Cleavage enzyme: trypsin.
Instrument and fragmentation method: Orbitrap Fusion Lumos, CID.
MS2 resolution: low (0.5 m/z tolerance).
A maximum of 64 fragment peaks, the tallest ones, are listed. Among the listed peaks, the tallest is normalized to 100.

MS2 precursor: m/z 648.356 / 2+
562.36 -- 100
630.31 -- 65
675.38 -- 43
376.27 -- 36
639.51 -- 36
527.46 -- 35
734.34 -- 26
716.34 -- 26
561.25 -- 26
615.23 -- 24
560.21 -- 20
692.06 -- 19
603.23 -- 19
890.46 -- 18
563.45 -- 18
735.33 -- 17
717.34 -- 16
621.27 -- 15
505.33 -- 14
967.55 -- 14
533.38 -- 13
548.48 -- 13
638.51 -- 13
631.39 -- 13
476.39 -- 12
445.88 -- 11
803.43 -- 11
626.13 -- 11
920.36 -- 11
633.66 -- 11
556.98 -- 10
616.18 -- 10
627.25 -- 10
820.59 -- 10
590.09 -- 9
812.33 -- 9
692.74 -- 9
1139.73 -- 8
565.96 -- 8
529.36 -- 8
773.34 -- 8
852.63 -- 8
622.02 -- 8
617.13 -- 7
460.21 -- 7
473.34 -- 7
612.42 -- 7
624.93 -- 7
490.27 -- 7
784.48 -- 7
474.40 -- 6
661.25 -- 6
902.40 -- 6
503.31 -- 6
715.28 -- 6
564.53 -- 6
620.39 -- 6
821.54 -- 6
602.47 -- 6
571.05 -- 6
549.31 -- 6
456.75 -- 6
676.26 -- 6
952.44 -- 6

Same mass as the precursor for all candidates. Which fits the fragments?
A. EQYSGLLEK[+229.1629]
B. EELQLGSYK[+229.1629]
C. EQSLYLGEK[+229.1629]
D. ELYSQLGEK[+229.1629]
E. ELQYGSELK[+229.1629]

Option D, ELYSQLGEK[+229.1629]. How many b and y ions match? 3 for A, 3 for B, 8 for C, 11 for D and 3 for E.

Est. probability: 0.99
Fragment ions: y1 376.27; y6^2 445.88; y2 505.33; y7^2 527.46; y3 562.36; y3 M+1 563.45; b5-18 603.23; b5 621.27; precursor-18^2 639.51; y4 675.38; y4 M+1 676.26; b6-18 716.34; b6 734.34; b7-18 773.34; y5 803.43; y6 890.46; b8-18 902.40; b8 920.36